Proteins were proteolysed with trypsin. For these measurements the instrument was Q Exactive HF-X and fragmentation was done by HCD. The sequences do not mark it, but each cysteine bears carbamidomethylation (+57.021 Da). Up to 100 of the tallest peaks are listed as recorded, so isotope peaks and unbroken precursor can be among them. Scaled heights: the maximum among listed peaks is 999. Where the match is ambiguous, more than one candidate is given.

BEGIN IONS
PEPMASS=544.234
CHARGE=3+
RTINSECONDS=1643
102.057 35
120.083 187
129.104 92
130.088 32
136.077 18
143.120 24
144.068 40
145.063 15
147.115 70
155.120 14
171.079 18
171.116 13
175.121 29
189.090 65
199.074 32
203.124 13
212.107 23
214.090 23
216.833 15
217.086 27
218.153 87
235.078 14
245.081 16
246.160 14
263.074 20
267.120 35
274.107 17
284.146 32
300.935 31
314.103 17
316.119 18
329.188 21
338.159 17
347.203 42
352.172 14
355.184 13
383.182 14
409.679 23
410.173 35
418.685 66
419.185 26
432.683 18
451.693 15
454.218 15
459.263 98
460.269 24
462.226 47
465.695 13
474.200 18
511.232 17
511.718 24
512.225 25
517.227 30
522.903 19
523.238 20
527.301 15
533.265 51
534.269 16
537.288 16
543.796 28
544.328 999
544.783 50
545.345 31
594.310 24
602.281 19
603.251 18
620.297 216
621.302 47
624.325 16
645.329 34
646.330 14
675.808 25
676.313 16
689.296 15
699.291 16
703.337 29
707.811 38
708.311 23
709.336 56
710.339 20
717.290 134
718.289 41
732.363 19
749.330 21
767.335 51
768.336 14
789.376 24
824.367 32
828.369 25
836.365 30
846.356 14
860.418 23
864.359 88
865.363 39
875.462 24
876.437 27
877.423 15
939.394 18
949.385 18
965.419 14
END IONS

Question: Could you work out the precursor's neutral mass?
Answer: It is 1629.680 Da, since (m/z − 1.00728) × 3 gives that value.

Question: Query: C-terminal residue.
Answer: Lysine, symbol K.

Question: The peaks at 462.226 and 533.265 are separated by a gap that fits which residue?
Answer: The gap amounts to 71.039; the matching residue is alanine (A) at residue mass 71.037.

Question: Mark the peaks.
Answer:
102.06: Imm-E
120.08: Imm-F
129.10: y1-H2O
130.09: y1-NH3
147.12: y1
189.09: a2
199.07: b2-H2O
217.09: b2
218.15: y2
235.08: internal M(ox)S
245.08: internal DE
274.11: internal SAD
314.10: b3-H2O
316.12: internal ADE
329.19: y3-H2O
432.68: b7 2+
462.23: y4
522.90: precursor-CH4SO 3+
523.24: precursor-CH4SO 3+ M+1
533.27: y5
534.27: y5 M+1
602.28: y6-H2O
603.25: b5
620.30: y6
621.30: y6 M+1
675.81: y12-CH4SO 2+
676.31: y12-CH4SO 2+ M+1
689.30: a6
699.29: y12-NH3 2+
703.34: y7-CH4SO
707.81: y12 2+
708.31: y12 2+ M+1
717.29: b6
718.29: b6 M+1
749.33: y13-H2O 2+
767.34: y7
768.34: y7 M+1
836.37: a7
846.36: b7-H2O
864.36: b7
865.36: b7 M+1

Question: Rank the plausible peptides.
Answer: DTDRDNFM(ox)SADEAK
Probability: 0.99
Runners-up: -

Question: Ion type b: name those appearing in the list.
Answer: b2, b5, b6 and b7.